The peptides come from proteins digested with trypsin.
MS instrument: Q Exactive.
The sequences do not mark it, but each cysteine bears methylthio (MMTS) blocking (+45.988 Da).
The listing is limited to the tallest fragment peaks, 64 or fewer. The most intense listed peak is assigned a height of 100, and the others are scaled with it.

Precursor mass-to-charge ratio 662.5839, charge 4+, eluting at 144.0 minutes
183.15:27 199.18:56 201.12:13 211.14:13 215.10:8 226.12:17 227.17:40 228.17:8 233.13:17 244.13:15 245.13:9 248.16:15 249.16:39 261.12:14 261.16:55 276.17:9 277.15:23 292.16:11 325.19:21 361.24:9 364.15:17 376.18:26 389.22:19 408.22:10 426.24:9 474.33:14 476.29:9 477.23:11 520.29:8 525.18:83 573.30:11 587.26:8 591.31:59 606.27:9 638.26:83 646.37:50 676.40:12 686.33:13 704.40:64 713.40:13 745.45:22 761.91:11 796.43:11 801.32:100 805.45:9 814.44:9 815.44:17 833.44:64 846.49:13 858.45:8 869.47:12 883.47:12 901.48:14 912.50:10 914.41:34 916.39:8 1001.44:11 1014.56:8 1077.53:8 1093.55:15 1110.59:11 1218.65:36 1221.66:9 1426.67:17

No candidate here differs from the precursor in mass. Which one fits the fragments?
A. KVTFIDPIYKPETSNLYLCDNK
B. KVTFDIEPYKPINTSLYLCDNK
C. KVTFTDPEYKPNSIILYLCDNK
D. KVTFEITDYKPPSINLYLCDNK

B (KVTFDIEPYKPINTSLYLCDNK). Matches among the b and y ions: 9 for A, 14 for B, 8 for C and 8 for D.

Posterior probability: 99%
Assignments: internal VT at 201.12, b2-17 at 211.14, b2 at 228.17, internal PY-28 at 233.13, y2-17 at 244.13, internal LY-28 at 249.16, internal PY at 261.12, y2 at 261.16, internal LY at 277.15, internal YK at 292.16, internal PIN at 325.19, internal TFD at 364.15, y3 at 376.18, internal PYK at 389.22, b7-18(2+) at 408.22, internal PINT at 426.24, b4 at 476.29, internal TFDI at 477.23, y4 at 525.18, b5-18 at 573.30, b5 at 591.31, y5 at 638.26, a6 at 676.40, b6 at 704.40, internal PYKPIN at 713.40, y6 at 801.32, a7 at 805.45, b7 at 833.44, b15-18(2+) at 858.45, y7 at 914.41, y8 at 1001.44, b9 at 1093.55, y12 at 1426.67